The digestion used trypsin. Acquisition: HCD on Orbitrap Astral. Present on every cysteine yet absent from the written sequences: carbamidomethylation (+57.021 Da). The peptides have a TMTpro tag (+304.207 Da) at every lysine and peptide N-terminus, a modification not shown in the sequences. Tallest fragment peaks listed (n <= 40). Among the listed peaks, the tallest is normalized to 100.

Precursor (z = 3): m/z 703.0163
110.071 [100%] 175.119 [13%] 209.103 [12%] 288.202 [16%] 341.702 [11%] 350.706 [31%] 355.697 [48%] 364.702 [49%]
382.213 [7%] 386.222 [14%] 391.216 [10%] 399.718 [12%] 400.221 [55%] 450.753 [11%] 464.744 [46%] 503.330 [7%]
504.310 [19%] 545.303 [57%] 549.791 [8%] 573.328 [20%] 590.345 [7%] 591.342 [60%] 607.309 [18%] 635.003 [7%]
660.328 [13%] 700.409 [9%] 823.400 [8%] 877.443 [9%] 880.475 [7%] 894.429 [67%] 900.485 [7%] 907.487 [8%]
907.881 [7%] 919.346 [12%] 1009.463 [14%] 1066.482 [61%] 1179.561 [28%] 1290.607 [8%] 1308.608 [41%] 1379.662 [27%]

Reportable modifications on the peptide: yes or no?
Yes, the following: deamidation on Q6.

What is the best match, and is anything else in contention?
QASHAQ[Deamidated]LGDAYDQEIR [secure]

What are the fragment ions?
110.071 -> imm(H), 894.429 -> y7, 1066.482 -> y9, 591.342 -> b3, 545.303 -> y4, 400.221 -> b5++, 364.702 -> b4++, 355.697 -> b4-H2O++, 464.744 -> b6++, 1308.608 -> y11, 1179.561 -> y10, 573.328 -> b3-H2O, 504.310 -> b2, 607.309 -> b9++, 288.202 -> y2, 1009.463 -> y8, 175.119 -> y1, 660.328 -> y5, 209.103 -> int HA, 391.216 -> b5-H2O++, 549.791 -> b8++, 1290.607 -> y11-H2O, 823.400 -> y6

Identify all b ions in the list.
b2, b3, b4, b5, b6, b8 and b9.